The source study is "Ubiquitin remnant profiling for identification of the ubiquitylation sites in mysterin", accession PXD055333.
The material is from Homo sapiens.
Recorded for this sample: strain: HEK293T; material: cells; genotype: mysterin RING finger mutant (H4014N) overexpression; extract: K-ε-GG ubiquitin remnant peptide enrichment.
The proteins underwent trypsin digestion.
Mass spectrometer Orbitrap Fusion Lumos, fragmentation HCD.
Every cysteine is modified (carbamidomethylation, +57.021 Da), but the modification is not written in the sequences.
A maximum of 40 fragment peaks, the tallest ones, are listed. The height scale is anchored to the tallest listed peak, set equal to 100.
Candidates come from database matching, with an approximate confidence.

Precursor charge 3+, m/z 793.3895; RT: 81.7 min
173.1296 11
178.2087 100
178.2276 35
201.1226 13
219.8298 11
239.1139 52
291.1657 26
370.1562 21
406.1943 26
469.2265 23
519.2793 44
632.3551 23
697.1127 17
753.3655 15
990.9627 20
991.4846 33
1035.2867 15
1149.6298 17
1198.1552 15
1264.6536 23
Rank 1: THMVVANTMEDFQK[+114.0429]ILDSGK, probability 0.99
Molecular formula: C101H164N28O34S2; Monoisotopic mass: 2377.1406 Da; Precursor error: +2.5 ppm; Backbone bonds with an ion: 10 of 19; Source protein: Bifunctional glutamate/proline--tRNA ligase (EPRS1, P07814); Species: Homo sapiens; Measured neutral mass: 2377.147 Da; Stretches of unproven order: T1-H2, V5-N7, T8-E10, F12-K14, S18-K20
Fragment ions: y3 291.17, y4 406.19, y5 519.28, y6 632.36, y9 1149.63, y10 1264.65, b2 239.11, b3 370.16, b4 469.23, b7 753.37